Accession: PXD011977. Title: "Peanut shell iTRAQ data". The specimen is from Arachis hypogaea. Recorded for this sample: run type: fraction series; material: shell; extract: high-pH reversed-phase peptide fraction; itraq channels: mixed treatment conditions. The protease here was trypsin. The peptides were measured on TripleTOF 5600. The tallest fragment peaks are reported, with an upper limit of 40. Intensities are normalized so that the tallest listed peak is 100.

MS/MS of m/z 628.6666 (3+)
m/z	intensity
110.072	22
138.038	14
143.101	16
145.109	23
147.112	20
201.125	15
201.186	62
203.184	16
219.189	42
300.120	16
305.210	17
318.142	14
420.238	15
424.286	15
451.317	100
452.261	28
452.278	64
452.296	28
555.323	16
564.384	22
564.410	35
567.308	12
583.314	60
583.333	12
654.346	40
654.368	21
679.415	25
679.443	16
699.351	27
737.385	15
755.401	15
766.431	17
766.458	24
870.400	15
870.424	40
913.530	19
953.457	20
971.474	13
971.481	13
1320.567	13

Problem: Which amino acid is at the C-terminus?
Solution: Lysine [K].

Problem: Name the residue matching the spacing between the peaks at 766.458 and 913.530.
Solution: Gap: 147.072 | Match: phenylalanine (F) | Residue mass: 147.068

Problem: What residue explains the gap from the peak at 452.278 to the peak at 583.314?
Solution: The interval measures 131.036 and matches methionine (M), residue mass 131.040.

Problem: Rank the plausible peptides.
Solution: [+304.2054]-FMATDTFSDLK[+304.2054] 0.99

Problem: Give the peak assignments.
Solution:
* 305.210 = intact tag
* 424.286 = a1
* 451.317 = y1
* 452.278 = b1
* 555.323 = a2
* 564.410 = y2
* 583.314 = b2
* 654.368 = b3
* 737.385 = b4-H2O
* 755.401 = b4
* 766.458 = y4
* 870.424 = b5
* 913.530 = y5
* 953.457 = b6-H2O
* 971.481 = b6

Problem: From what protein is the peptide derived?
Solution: Coatomer subunit delta (Ahy_A09g041969, A0A445BEC7), residues 490 to 500 (not unique: other genes encoding it, 1).

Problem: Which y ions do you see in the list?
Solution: y1, y2, y4 and y5.

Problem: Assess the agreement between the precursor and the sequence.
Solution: m/z calculated: 628.6726. Resulting error: -9.6 ppm.